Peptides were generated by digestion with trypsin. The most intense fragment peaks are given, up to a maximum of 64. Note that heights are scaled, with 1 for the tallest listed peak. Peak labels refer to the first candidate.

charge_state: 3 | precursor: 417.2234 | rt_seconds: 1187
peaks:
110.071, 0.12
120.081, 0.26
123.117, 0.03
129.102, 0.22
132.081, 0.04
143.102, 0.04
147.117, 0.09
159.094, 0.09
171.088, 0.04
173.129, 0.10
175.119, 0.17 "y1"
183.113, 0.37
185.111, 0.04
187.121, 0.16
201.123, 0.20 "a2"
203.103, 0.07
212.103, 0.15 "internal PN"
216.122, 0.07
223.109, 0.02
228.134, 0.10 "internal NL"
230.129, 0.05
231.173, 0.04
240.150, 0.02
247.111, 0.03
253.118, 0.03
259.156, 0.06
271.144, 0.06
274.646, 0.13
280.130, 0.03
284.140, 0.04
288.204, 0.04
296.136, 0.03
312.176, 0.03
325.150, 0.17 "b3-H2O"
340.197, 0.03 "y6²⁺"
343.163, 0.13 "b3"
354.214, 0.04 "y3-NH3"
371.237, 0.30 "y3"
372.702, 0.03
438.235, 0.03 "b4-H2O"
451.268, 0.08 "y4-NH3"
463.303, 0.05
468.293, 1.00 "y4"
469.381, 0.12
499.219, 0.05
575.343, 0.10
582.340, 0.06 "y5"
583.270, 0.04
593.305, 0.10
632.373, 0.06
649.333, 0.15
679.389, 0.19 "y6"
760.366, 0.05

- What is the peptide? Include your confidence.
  {"EVNLDPNPPVR": "99%"}

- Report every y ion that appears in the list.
  y1, y3, y4, y5 and y6.